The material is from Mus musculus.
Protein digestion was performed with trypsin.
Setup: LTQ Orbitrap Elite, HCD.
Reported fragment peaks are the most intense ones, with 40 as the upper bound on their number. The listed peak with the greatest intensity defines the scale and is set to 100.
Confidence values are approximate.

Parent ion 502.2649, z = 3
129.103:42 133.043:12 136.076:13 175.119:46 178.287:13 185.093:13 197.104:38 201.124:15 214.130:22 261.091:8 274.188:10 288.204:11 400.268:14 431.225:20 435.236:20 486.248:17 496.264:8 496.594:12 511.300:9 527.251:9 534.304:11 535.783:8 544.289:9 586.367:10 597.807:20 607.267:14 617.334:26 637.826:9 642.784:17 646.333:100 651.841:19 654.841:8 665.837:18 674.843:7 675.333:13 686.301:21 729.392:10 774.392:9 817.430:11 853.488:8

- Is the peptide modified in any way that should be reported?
  Yes, this peptide carries carbamidomethylation on C6.

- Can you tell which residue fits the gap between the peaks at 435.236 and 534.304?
  Observed 99.068, residue mass 99.068, matched to valine (V).

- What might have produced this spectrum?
  GRPSIC(cam)SGRVPYR
P(correct): 99%

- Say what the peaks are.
  175.12 y1 | 435.24 y3 | 534.30 y4 | 597.81 y10++ | 646.33 y11++ | 431.23 y11+++ | 214.13 b2 | 511.30 b5 | 486.25 b9++ | 535.78 b10++ | 665.84 b12++ | 817.43 y7-NH3 | 637.83 y11-NH3++ | 197.10 b2-NH3 | 496.26 prec-H2O+++ | 496.59 prec-NH3+++ | 185.09 int(PS) | 201.12 int(SI) | 133.04 immonium C(cam) | 136.08 immonium Y